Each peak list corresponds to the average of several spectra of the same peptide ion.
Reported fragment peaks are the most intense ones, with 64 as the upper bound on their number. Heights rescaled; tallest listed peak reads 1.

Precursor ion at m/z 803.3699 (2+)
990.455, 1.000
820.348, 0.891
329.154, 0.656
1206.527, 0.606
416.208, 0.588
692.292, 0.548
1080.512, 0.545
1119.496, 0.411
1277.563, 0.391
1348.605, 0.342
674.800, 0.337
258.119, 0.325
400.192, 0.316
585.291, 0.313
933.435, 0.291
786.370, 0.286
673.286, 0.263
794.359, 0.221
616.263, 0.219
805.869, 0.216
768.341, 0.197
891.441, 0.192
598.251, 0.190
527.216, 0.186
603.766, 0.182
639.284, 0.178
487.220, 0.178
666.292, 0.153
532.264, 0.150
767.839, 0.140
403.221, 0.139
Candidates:
#1 AWAASEGIQC[Carbamidomethyl]EDLR: 0.99
Modified residues: carbamidomethylation on C10; Bonds covered: 11 of 13; Residues the ladder does not order: D12-R14
Interpreted peaks:
  990.46 y8
  820.35 y6
  329.15 b3
  1206.53 y10
  692.29 y5
  1119.50 y9
  1277.56 y11
  1348.61 y12
  674.80 y12^2+
  258.12 b2
  400.19 b4
  933.44 y7
  786.37 b8
  673.29 b7
  794.36 precursor-H2O^2+
  616.26 b6
  768.34 y13^2+ M+1
  598.25 b6-H2O
  603.77 y10^2+
  639.28 y11^2+
  487.22 b5
  666.29 y12-NH3^2+
  532.26 y4
  767.84 y13^2+
  403.22 y3

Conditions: The biological material was derived from Zea mays. MS2 fragmentation method: CID.